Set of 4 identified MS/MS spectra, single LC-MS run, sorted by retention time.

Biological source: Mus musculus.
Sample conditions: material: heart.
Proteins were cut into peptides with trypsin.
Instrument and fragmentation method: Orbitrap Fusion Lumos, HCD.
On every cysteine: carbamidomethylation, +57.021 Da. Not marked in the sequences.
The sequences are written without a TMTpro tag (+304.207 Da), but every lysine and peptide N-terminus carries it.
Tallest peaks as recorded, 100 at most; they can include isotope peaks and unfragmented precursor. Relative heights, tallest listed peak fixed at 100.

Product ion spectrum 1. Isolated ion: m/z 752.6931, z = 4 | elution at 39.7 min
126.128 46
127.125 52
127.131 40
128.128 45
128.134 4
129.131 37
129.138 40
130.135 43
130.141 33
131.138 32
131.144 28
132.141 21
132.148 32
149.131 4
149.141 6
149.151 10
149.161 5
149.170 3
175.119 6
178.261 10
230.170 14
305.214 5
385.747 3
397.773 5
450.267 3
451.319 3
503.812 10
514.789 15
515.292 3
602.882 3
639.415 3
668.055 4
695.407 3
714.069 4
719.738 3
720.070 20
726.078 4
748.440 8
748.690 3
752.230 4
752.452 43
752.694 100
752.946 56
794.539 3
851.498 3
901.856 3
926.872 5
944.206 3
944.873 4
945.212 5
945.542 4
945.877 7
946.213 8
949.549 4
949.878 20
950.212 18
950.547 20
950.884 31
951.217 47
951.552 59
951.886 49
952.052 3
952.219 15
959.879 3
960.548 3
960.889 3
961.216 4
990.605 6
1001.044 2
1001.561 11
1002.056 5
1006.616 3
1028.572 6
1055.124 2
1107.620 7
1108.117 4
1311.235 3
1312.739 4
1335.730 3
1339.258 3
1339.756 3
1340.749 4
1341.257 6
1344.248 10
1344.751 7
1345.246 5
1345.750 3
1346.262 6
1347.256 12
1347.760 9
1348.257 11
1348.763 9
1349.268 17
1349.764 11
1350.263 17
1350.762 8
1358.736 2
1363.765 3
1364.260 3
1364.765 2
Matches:
  GKPDVVVKEDEEYKR (99%)
Protein match: Acetyl-CoA acetyltransferase, mitochondrial (Acat1, Q8QZT1)
Assignments: 752.694 precursor++++; 752.946 precursor++++ isotope; 127.125 reporter; 126.128 reporter; 128.128 reporter; 130.135 reporter; 127.131 reporter; 129.138 reporter; 129.131 reporter; 130.141 reporter; 131.138 reporter; 132.148 reporter; 131.144 reporter; 132.141 reporter; 514.789 y5++; 503.812 b4++; 748.440 precursor-NH3++++; 1107.620 y13++; 175.119 y1+; 990.605 b10++; 1028.572 y5+; 305.214 whole tag; 397.773 b2++; 1108.117 y13++ isotope; 668.055 y11+++; 128.134 reporter; 450.267 y4++; 515.292 y5++ isotope; 748.690 precursor-NH3++++ isotope; 602.882 b6++; 794.539 b2+; 1006.616 b4+; 385.747 y3++; 1055.124 b11++

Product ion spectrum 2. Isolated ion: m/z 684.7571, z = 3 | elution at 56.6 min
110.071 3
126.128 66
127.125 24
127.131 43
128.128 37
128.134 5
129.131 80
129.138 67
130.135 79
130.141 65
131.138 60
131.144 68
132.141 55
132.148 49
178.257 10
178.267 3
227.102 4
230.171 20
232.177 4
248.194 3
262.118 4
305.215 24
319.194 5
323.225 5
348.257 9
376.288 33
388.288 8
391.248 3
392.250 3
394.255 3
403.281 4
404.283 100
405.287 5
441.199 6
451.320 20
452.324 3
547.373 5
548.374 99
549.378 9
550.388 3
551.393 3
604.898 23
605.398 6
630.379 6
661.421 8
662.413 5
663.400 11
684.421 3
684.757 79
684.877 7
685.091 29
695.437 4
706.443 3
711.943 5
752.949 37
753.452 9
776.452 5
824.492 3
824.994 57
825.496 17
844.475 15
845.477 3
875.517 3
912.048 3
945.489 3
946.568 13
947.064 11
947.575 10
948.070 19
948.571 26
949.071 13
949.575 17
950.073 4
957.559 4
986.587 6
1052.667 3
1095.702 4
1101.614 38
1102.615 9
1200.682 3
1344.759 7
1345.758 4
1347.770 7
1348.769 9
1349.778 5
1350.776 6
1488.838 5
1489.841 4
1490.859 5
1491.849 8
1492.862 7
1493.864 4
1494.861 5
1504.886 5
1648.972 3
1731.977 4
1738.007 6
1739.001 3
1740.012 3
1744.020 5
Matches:
  VPEVDIKDPK (99%)
Protein match: AHNAK nucleoprotein (Ahnak, E9Q616)
Assignments: 404.283 b1+; 548.374 y2+; 129.131 reporter; 684.757 precursor+++; 130.135 reporter; 131.144 reporter; 129.138 reporter; 126.128 reporter; 130.141 reporter; 131.138 reporter; 824.994 y9++; 132.141 reporter; 132.148 reporter; 127.131 reporter; 752.949 b8++; 128.128 reporter; 376.288 a1+; 685.091 precursor+++ isotope; 305.215 whole tag; 127.125 reporter; 604.898 y5++; 451.320 y1+; 825.496 y9++ isotope; 844.475 b5+; 663.400 y3+; 549.378 y2+ isotope; 753.452 b8++ isotope; 661.421 internal DIK; 441.199 internal PEVD; 986.587 internal PEVDIK; 630.379 b3+; 605.398 y5++ isotope; 405.287 b1+ isotope; 662.413 y6++; 128.134 reporter; 1504.886 b8+; 776.452 internal DIKD; 711.943 y7++; 227.102 internal PE; 957.559 b6+; 695.437 b7++; 1095.702 y4+; 452.324 y1+ isotope; 1648.972 y9+; 845.477 b5+ isotope

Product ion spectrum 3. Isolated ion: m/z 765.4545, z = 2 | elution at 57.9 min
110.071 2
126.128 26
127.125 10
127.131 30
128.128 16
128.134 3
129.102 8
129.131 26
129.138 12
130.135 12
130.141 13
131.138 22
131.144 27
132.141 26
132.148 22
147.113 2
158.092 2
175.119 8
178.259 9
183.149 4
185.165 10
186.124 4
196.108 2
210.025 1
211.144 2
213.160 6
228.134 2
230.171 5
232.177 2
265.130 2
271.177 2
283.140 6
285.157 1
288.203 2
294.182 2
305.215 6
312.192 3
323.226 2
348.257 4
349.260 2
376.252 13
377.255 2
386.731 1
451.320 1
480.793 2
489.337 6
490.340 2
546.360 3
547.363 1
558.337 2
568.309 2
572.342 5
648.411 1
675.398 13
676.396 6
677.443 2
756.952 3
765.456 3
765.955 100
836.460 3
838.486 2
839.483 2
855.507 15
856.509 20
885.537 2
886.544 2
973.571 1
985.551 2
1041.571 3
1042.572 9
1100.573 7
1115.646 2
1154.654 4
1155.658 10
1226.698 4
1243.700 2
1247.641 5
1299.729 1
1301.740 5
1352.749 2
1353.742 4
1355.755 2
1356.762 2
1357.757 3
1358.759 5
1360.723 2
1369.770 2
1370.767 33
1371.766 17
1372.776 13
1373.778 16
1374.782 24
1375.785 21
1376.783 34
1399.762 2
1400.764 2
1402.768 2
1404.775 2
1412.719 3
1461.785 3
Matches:
  ALGEPLSAAQLR (99%)
Protein match: Cholinephosphotransferase 1 (Chpt1, Q8C025)
Assignments: 127.131 reporter; 131.144 reporter; 129.131 reporter; 126.128 reporter; 132.141 reporter; 131.138 reporter; 132.148 reporter; 128.128 reporter; 855.507 y8+; 376.252 b1+; 130.141 reporter; 675.398 b4+; 129.138 reporter; 130.135 reporter; 127.125 reporter; 175.119 y1+; 489.337 b2+; 676.396 b4+ isotope; 305.215 whole tag; 348.257 a1+; 1154.654 y11+; 1041.571 y10+; 765.456 precursor++; 128.134 reporter; 546.360 b3+; 271.177 y2-NH3+; 885.537 b6+; 490.340 b2+ isotope; 377.255 b1+ isotope; 886.544 b6+ isotope; 839.483 y8-NH3+ isotope; 838.486 y8-NH3+; 158.092 y1-NH3+; 349.260 a1+ isotope; 568.309 internal PLSAAQ; 558.337 y5+; 288.203 y2+; 547.363 b3+ isotope

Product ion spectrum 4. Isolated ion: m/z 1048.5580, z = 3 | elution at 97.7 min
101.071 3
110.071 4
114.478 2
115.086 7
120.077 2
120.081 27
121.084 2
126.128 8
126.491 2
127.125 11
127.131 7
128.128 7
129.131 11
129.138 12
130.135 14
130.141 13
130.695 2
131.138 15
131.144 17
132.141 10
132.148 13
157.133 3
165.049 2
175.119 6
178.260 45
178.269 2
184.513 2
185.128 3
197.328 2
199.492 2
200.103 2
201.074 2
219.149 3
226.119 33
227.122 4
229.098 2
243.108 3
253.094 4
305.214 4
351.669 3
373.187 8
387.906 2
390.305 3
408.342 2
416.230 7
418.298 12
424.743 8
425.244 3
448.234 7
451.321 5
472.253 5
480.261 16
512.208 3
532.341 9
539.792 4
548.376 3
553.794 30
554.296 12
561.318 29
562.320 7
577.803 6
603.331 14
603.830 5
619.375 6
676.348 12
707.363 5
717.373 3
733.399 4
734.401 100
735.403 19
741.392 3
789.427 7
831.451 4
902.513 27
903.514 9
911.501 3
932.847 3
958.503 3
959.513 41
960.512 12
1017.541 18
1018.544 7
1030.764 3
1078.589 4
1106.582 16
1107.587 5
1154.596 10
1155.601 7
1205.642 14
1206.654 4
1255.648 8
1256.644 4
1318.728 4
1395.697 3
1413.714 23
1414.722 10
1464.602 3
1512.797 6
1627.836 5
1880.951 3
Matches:
  LNSDPQFVLAQNVGTTHDLLDICLR (99%)
Protein match: Bleomycin hydrolase (Blmh, Q8R016)
Assignments: 734.401 b4+; 959.513 b6+; 226.119 internal PQ; 561.318 y4+; 902.513 y7+; 120.081 F immonium; 1413.714 y12+; 735.403 b4+ isotope; 1017.541 y8+; 131.144 reporter; 1106.582 b7+; 131.138 reporter; 1205.642 b8+; 130.135 reporter; 132.148 reporter; 130.141 reporter; 418.298 b1+; 676.348 y5+; 129.138 reporter; 960.512 b6+ isotope; 127.125 reporter; 129.131 reporter; 132.141 reporter; 1154.596 y9+; 1414.722 y12+ isotope; 532.341 b2+; 903.514 y7+ isotope; 1255.648 y10+; 126.128 reporter; 373.187 internal PQF; 128.128 reporter; 1018.544 y8+ isotope; 448.234 y3+; 127.131 reporter; 1155.601 y9+ isotope; 562.320 y4+ isotope; 789.427 y6+; 577.803 y9++; 1512.797 y13+; 619.375 b3+; 175.119 y1+; 1107.587 b7+ isotope; 472.253 internal PQFV; 707.363 y12++; 253.094 internal HD; 831.451 b5+; 1078.589 a7+; 110.071 H immonium; 1318.728 b9+; 1256.644 y10+ isotope; 305.214 whole tag; 1206.654 b8+ isotope; 227.122 internal PQ isotope; 243.108 internal QN; 1395.697 y12-H2O+; 717.373 b4-NH3+; 185.128 internal LA; 390.305 a1+; 101.071 Q immonium; 157.133 internal LA-CO; 200.103 internal AQ; 121.084 F immonium isotope